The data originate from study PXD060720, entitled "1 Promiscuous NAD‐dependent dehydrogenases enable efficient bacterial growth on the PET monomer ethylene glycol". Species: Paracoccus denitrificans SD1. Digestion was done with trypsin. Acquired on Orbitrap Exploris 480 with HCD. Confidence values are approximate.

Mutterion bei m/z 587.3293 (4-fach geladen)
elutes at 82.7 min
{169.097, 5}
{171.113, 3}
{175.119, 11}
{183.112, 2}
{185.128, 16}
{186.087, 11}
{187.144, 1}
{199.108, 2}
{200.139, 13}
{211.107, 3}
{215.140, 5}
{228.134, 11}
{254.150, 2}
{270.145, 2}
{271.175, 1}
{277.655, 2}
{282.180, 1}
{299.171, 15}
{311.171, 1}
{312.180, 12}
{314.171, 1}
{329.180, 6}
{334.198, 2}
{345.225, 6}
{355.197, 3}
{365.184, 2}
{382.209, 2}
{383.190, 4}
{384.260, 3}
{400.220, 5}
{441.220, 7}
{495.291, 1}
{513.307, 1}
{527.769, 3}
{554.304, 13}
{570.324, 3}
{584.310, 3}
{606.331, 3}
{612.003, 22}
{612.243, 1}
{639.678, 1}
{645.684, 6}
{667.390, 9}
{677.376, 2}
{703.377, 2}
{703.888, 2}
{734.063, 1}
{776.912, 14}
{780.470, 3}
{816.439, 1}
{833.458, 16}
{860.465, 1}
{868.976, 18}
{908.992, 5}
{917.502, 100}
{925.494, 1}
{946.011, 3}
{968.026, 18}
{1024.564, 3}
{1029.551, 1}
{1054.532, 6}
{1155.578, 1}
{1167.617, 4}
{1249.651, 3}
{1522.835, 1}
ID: IANLTPALFRPNEELLLEHR, probability 99%
Modified residues: none
Share of listed intensity explained: 84%
Organism: Paracoccus denitrificans
Neutral mass: 2345.288 Da
Ion assignments:
  169.097 internal-PA
  171.113 internal-TP-CO
  175.119 y1
  185.128 b2
  186.087 internal-AN
  187.144 internal-LT-CO
  199.108 internal-TP
  200.139 internal-NL-CO
  215.140 internal-LT
  228.134 internal-NL
  270.145 internal-TPA
  271.175 a3
  277.655 y4++
  282.180 internal-PAL
  299.171 b3
  311.171 internal-NLT-H2O
  312.180 y2
  329.180 internal-NLT
  334.198 y5++
  400.220 internal-ANLT
  441.220 y3
  495.291 b5-H2O
  513.307 b5
  554.304 y4
  612.003 y15+++
  645.684 y16+++
  667.390 y5
  703.377 y11++
  776.912 y12++
  780.470 y6
  833.458 y13++
  860.465 y14-NH3++
  868.976 y14++
  908.992 y15-NH3++
  917.502 y15++
  968.026 y16++
  1024.564 y17++
  1249.651 y10